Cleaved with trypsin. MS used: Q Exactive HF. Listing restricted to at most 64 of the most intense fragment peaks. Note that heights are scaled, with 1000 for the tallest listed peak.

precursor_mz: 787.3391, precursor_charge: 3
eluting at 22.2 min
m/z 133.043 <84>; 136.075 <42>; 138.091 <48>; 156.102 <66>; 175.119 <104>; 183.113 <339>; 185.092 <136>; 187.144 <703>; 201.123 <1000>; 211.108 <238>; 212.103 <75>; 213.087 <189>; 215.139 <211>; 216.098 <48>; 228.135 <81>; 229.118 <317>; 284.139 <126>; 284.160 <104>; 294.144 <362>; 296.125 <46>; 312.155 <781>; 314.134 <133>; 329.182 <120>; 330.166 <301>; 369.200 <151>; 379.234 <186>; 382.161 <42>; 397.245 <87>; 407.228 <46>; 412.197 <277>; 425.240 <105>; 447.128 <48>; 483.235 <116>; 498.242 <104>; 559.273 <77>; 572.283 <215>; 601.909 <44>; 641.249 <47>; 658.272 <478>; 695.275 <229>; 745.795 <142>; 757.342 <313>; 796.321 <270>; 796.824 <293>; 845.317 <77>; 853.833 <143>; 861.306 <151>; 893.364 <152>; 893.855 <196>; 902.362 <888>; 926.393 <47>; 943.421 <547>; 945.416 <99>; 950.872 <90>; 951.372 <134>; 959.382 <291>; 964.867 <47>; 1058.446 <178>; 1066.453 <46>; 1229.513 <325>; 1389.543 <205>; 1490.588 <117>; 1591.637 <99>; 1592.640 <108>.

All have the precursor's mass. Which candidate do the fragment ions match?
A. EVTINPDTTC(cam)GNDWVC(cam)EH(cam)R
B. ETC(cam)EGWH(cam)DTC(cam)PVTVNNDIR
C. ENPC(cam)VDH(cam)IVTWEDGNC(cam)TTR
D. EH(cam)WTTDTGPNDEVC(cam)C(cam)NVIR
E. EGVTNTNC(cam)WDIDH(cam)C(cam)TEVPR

A.

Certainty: 90%
Annotated peaks: a2 = 201.123, y14++ = 902.362, b3-H2O = 312.155, int TI-CO = 187.144, y6 = 943.421, y4 = 658.272, y9 = 1229.513, b2 = 229.118, y5 = 757.342, b3 = 330.166, y12++ iso1 = 796.824, y15++ = 959.382, y12++ = 796.321, b2-H2O = 211.108, y10++ = 695.275, int TI = 215.139, y10 = 1389.543, y14-NH3++ = 893.855, int PD = 213.087, y7 = 1058.446, y14-H2O++ = 893.364, y2 = 369.200, y13++ = 853.833, y11++ = 745.795, int PD-CO = 185.092, y15-NH3++ iso1 = 951.372, int PDT = 314.134, int TIN = 329.182, y11 = 1490.588, y12 iso1 = 1592.640, b4-H2O = 425.240, y1 = 175.119, y3 = 498.242, y12 = 1591.637, y15-NH3++ = 950.872, Imm-C(cam) = 133.043, int IN = 228.135, y13-NH3++ = 845.317, int NP = 212.103, int C(cam)GND = 447.128, y4-NH3 = 641.249, y6-NH3 = 926.393, int PDT-H2O = 296.125, y17++ = 1066.453